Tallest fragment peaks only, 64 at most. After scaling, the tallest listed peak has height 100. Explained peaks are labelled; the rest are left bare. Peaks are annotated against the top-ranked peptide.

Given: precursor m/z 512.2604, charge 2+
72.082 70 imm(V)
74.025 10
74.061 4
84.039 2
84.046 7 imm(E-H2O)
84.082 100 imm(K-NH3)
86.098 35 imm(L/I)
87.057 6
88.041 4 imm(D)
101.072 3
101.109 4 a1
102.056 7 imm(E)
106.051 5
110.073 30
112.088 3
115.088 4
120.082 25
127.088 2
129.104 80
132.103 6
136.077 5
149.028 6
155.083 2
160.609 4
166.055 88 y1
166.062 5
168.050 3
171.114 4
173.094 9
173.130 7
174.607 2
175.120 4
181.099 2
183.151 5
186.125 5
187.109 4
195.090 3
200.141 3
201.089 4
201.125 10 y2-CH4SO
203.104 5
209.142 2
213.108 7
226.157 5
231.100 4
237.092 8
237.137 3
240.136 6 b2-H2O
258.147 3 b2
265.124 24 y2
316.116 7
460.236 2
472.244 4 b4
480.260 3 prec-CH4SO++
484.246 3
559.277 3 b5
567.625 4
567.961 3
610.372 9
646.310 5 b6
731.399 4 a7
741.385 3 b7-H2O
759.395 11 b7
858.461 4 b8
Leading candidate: KEDVSSIVM[+15.9949]
Posterior probability: 0.99
Mods: oxidation on M9 | Elemental formula: C42H74N10O17S | Mass error: +10.6 ppm | Bond coverage: 6 of 8 | Protein match: Nesprin-1 (SYNE1, Q8NF91) | Neutral mass: 1022.506 Da | Residues whose order the peaks leave open: K1-E2, D3-V4

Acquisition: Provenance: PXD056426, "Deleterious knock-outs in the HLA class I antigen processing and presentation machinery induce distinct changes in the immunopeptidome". The sample material stems from Homo sapiens. Protease treatment was omitted before the peptides were measured. Acquisition details: instrument Q Exactive HF, fragmentation HCD.